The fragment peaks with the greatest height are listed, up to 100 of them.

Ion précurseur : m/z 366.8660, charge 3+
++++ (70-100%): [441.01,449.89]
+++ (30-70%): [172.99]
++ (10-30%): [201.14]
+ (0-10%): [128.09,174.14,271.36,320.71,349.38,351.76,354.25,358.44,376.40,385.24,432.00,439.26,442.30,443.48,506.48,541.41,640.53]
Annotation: 172.99: a2 | 201.14: b2 | 376.40: y7-H2O^2 | 441.01: b8^2 or y8-H2O^2 | 442.30: y4 | 443.48: y4+i | 449.89: y8^2 | 506.48: y9^2 | 541.41: y5 | 640.53: y6
Assignment: SIEEVVSHAK
Estimated confidence: 0.99
PTMs: none | Elemental formula: C47H79N13O17 | Monoisotopic mass: 1097.5717 Da | Matched intensity: 92% | Backbone bonds with an ion: 5 of 9 | Observed mass: 1097.576 Da

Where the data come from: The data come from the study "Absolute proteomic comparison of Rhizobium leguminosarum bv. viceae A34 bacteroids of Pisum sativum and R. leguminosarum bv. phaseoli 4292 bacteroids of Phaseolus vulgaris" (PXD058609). Sample conditions: material: root nodule bacteroids. Proteolysis was carried out with trypsin. MS/MS on LTQ Orbitrap, fragmentation by CID. MS2 resolution: low (0.5 m/z tolerance).